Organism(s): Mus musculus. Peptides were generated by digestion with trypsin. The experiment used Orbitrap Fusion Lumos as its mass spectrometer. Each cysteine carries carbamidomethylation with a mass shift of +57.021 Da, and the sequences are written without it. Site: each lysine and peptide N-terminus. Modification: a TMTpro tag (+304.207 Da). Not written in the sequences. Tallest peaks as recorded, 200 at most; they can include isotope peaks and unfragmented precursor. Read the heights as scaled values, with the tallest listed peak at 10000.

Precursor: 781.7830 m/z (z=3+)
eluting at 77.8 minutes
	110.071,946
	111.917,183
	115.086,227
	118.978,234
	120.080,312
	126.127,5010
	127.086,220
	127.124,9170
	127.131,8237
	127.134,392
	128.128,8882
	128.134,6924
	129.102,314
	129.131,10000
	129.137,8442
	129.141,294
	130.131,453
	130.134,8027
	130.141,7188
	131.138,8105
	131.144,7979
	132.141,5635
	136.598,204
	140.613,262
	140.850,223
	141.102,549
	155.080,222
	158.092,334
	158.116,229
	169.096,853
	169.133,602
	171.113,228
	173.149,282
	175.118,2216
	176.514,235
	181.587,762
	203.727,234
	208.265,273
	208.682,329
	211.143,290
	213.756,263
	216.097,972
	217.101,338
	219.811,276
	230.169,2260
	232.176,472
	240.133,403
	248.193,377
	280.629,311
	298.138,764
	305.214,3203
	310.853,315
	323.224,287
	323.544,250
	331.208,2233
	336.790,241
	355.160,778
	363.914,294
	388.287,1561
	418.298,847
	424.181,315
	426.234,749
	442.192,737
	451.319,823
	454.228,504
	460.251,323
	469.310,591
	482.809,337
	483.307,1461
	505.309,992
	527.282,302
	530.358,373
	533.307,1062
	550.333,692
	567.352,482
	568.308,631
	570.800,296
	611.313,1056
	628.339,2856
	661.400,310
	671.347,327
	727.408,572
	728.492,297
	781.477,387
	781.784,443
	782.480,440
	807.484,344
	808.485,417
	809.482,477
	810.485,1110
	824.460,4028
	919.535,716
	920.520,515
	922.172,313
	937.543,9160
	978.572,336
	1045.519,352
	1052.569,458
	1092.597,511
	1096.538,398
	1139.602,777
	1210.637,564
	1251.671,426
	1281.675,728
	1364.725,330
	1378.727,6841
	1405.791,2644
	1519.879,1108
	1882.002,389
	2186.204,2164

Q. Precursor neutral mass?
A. Evaluating 3 × (m/z − 1.00728) gives 2342.327 Da.

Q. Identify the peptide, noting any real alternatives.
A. PMKPAASDLPVPAEGVR
Chance of being right: 0.99

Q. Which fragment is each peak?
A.
175.118,y1
331.208,y3
460.251,y4
628.339,y6
727.408,y7
824.460,y8
937.543,y9
1052.569,y10
1139.602,y11
1210.637,y12
1281.675,y13
1378.727,y14
533.307,b2
483.307,b3++
567.352,b5++
1519.879,b9
158.092,y1-NH3
611.313,y6-NH3
919.535,y9-H2O
920.520,y9-NH3
505.309,a2
781.784,parent+++
141.102,int. PA-CO
169.096,int. PA
211.143,int. LP
240.133,int. PAA
298.138,int. PAE
355.160,int. PAEG
442.192,int. PAASD
454.228,int. PAEGV
530.358,int. KP
661.400,int. MKP
305.214,intact tag
126.127,tag reporter
127.124,tag reporter
127.131,tag reporter
127.134,tag reporter
128.128,tag reporter
128.134,tag reporter
129.131,tag reporter
129.137,tag reporter
129.141,tag reporter
130.131,tag reporter
130.134,tag reporter
130.141,tag reporter
131.138,tag reporter
131.144,tag reporter
132.141,tag reporter

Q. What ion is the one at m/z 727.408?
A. The peak at m/z 727.408 is assigned to y7, which represents the last 7 residues (VPAEGVR), charge 1+.

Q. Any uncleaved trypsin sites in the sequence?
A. Missed sites: 0.

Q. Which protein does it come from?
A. Caldesmon 1 (Cald1, E9QA15), residues 669 to 685.